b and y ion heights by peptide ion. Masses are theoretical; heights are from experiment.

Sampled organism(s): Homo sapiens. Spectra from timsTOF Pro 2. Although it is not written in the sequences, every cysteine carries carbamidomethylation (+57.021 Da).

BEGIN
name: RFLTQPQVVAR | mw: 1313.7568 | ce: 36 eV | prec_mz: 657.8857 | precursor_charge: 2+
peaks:
(646.367, 83.2) b5+
(669.404, 90.5) y6+
(871.478, 58.9) b7+
(898.510, 43.2) y8+
(1011.595, 35.8) y9+
(1069.615, 66.3) b9+
(1140.652, 100.0) b10+
(1158.663, 62.1) y10+
END

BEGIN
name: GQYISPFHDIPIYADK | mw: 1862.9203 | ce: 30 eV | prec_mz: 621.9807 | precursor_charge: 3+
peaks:
(262.140, 50.6) y2+
(333.177, 52.5) y3+
(349.151, 62.4) b3+
(536.277, 85.2) y9++
(549.267, 44.4) b5+
(609.324, 40.1) y5+
(609.811, 41.4) y10++
(658.338, 47.5) y11++
(701.854, 100.0) y12++
(706.377, 22.8) y6+
(758.396, 42.6) y13++
(819.461, 16.7) y7+
(839.927, 84.6) y14++
(934.488, 50.6) y8+
(1071.547, 22.8) y9+
(1158.558, 34.0) b10+
(1218.615, 30.9) y10+
(1315.668, 26.5) y11+
END

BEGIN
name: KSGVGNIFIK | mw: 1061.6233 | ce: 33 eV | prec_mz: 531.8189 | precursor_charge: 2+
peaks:
(216.134, 59.9) b2+
(543.289, 30.2) b6+
(656.373, 54.9) b7+
(691.414, 100.0) y6+
(803.441, 92.0) b8+
(847.504, 38.3) y8+
(916.525, 21.6) b9+
(934.536, 63.6) y9+
END

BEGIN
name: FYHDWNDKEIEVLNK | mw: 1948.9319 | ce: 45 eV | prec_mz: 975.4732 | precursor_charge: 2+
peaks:
(374.240, 56.7) y3+
(448.198, 100.0) b3+
(473.308, 82.7) y4+
(563.225, 68.3) b4+
(749.304, 70.2) b5+
(844.477, 67.3) y7+
(1201.642, 84.6) y10+
(1235.512, 36.5) b9+
(1387.722, 8.7) y11+
(1576.707, 55.8) b12+
END

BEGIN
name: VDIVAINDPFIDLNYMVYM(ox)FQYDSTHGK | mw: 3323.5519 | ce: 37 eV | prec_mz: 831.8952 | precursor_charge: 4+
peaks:
(215.103, 55.7) b2+
(328.187, 46.7) b3+
(427.255, 44.9) b4+
(498.292, 100.0) b5+
(529.273, 79.1) y5+
(611.376, 76.7) b6+
(644.300, 46.7) y6+
(696.798, 52.1) y11++
(725.419, 64.6) b7+
(746.332, 54.5) y12++
(807.363, 67.7) y7+
(811.853, 73.6) y13++
(840.446, 36.5) b8+
(893.384, 7.2) y14++
(935.422, 12.6) y8+
(937.499, 38.9) b9+
(950.406, 40.1) y15++
(1006.948, 54.5) y16++
(1064.461, 61.1) y17++
(1082.490, 25.8) y9+
(1084.567, 24.0) b10+
(1121.003, 42.5) y18++
(1194.537, 55.1) y19++
(1229.526, 41.9) y10+
(1243.064, 46.1) y20++
(1300.577, 40.1) y21++
(1312.678, 18.6) b12+
(1357.599, 40.7) y22++
(1392.589, 40.7) y11+
END

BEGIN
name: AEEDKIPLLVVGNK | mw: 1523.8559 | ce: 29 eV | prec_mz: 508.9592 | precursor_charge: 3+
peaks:
(261.156, 57.2) y2+
(318.177, 11.5) y3+
(417.246, 100.0) y4+
(516.314, 100.0) y5+
(573.251, 14.4) b5+
(629.398, 46.5) y6+
(662.895, 43.6) y12++
(686.336, 52.2) b6+
(742.482, 18.1) y7+
(783.388, 38.7) b7+
(839.535, 89.7) y8+
(896.472, 29.6) b8+
(952.619, 30.9) y9+
(1009.556, 27.1) b9+
(1108.625, 21.4) b10+
END

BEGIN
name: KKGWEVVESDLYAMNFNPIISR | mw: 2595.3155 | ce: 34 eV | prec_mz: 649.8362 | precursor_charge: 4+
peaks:
(244.663, 3.2) y4++
(262.151, 23.1) y2+
(293.190, 69.4) y5++
(350.211, 40.6) y6++
(364.708, 43.1) b6++
(375.235, 28.8) y3+
(478.764, 45.2) b8++
(488.319, 20.6) y4+
(579.793, 63.7) b10++
(585.372, 100.0) y5+
(629.341, 3.9) b5+
(636.335, 28.5) b11++
(699.415, 20.3) y6+
(717.867, 31.3) b12++
(728.409, 9.3) b6+
(753.385, 42.7) b13++
(818.906, 31.3) b14++
(827.477, 20.3) b7+
(846.483, 34.5) y7+
(875.927, 20.6) b15++
(949.461, 36.3) b16++
(956.520, 34.2) b8+
(960.526, 12.5) y8+
(1006.483, 7.1) b17++
(1091.567, 21.7) y9+
(1158.579, 33.1) b10+
(1162.604, 11.4) y10+
(1271.663, 16.7) b11+
(1636.804, 3.2) b14+
END

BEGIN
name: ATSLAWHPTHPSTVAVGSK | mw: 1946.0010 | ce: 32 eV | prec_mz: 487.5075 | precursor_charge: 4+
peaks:
(260.124, 23.6) b3+
(291.166, 26.4) y3+
(384.195, 2.9) b7++
(390.235, 33.8) y4+
(423.240, 100.0) y9++
(461.272, 32.5) y5+
(491.769, 2.9) y10++
(590.820, 37.9) y12++
(630.325, 8.3) b6+
(659.349, 31.5) y13++
(661.388, 17.2) y7+
(694.341, 19.4) b13++
(748.420, 27.4) y8+
(787.907, 27.7) y15++
(845.473, 47.8) y9+
(982.532, 19.1) y10+
(1083.579, 41.7) y11+
(1180.632, 15.9) y12+
(1286.628, 7.3) b12+
END

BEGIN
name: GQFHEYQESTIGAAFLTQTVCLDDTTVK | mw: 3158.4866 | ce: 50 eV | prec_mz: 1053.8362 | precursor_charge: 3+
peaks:
(235.611, 5.7) b4++
(347.229, 40.1) y3+
(510.215, 68.2) b8++
(553.731, 53.5) b9++
(563.304, 55.4) y5+
(576.284, 37.6) y10++
(599.257, 42.7) b5+
(604.254, 74.5) b10++
(640.314, 68.8) y11++
(660.796, 72.0) b11++
(678.330, 24.8) y6+
(689.307, 44.6) b12++
(690.837, 33.1) y12++
(724.826, 57.3) b13++
(760.344, 61.1) b14++
(762.321, 60.5) b6+
(791.415, 73.9) y7+
(820.914, 38.8) y14++
(833.878, 49.7) b15++
(890.379, 24.8) b7+
(890.420, 67.5) b16++
(940.944, 54.8) b17++
(951.445, 100.0) y8+
(1019.422, 51.0) b8+
(1050.514, 72.0) y9+
(1055.497, 65.6) b19++
(1105.032, 5.7) b20++
(1106.454, 32.5) b9+
(1151.561, 22.9) y10+
(1207.501, 21.7) b10+
(1279.620, 48.4) y11+
(1281.126, 28.0) y23++
(1320.585, 26.1) b11+
(1377.607, 77.7) b12+
(1380.667, 50.3) y12+
(1448.644, 50.3) b13+
(1493.752, 50.3) y13+
(1519.681, 12.1) b14+
(1666.750, 12.7) b15+
END

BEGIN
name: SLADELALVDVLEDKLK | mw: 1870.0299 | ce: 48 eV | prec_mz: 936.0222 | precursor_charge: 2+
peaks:
(260.197, 17.0) y2+
(387.187, 63.1) b4+
(388.292, 21.5) y3+
(503.319, 30.0) y4+
(516.230, 100.0) b5+
(629.314, 59.4) b6+
(632.361, 34.0) y5+
(700.351, 88.3) b7+
(745.445, 22.5) y6+
(813.435, 20.2) b8+
(844.514, 50.7) y7+
(912.504, 22.3) b9+
(959.541, 74.8) y8+
(1027.531, 17.8) b10+
(1058.609, 71.3) y9+
(1126.599, 14.1) b11+
(1171.693, 57.0) y10+
(1242.730, 27.6) y11+
(1355.814, 26.8) y12+
(1368.726, 14.1) b13+
(1483.753, 17.8) b14+
(1484.857, 10.6) y13+
(1599.884, 2.4) y14+
END

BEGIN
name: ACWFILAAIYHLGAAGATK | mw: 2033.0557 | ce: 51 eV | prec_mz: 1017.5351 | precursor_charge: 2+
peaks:
(319.198, 7.7) y3+
(418.154, 91.5) b3+
(447.256, 100.0) y5+
(565.223, 40.2) b4+
(575.315, 7.7) y7+
(678.307, 49.6) b5+
(688.399, 66.7) y8+
(791.391, 19.7) b6+
(825.458, 40.2) y9+
(933.465, 38.5) b8+
(988.521, 42.7) y10+
(1101.605, 35.9) y11+
(1243.679, 34.2) y13+
(1356.763, 43.6) y14+
END

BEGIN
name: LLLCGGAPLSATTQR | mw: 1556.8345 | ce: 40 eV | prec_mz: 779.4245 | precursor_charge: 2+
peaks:
(227.175, 9.9) b2+
(303.178, 18.5) y2+
(340.259, 13.1) b3+
(404.225, 15.1) y3+
(500.290, 18.1) b4+
(505.273, 9.7) y4+
(557.312, 12.1) b5+
(576.310, 24.7) y5+
(614.333, 7.0) b6+
(663.342, 13.3) y6+
(685.370, 35.5) b7+
(776.426, 10.3) y7+
(782.423, 18.2) b8+
(873.479, 100.0) y8+
(895.507, 7.9) b9+
(944.516, 16.6) y9+
(982.539, 6.2) b10+
(1001.537, 21.7) y10+
(1053.576, 6.8) b11+
(1058.559, 39.9) y11+
(1218.590, 17.3) y12+
(1331.674, 23.1) y13+
(1383.730, 12.0) b14+
(1444.758, 8.3) y14+
END

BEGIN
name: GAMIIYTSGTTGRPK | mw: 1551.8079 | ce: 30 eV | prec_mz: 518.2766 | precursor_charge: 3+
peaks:
(260.106, 44.0) b3+
(279.672, 4.3) y5++
(373.190, 49.3) b4+
(457.288, 32.1) y4+
(534.278, 45.9) y10++
(558.336, 78.0) y5+
(590.820, 100.0) y11++
(647.362, 53.1) y12++
(659.383, 19.1) y6+
(712.882, 39.7) y13++
(716.405, 79.4) y7+
(803.437, 53.6) y8+
(894.439, 40.7) b9+
(904.485, 53.1) y9+
(1067.548, 61.2) y10+
(1180.632, 17.2) y11+
END

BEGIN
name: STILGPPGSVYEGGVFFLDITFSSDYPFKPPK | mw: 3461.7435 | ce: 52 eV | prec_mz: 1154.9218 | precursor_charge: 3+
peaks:
(341.218, 80.7) y3+
(415.255, 100.0) b4+
(472.277, 57.8) b5+
(569.329, 89.0) b6+
(707.356, 94.5) y12++
(713.434, 74.3) y6+
(810.436, 62.4) b9+
(1078.557, 45.9) y9+
(1103.067, 63.3) y19++
(1496.244, 89.9) y27++
(1524.755, 33.0) y28++
(1526.789, 59.6) y13+
(1641.816, 10.1) y14+
END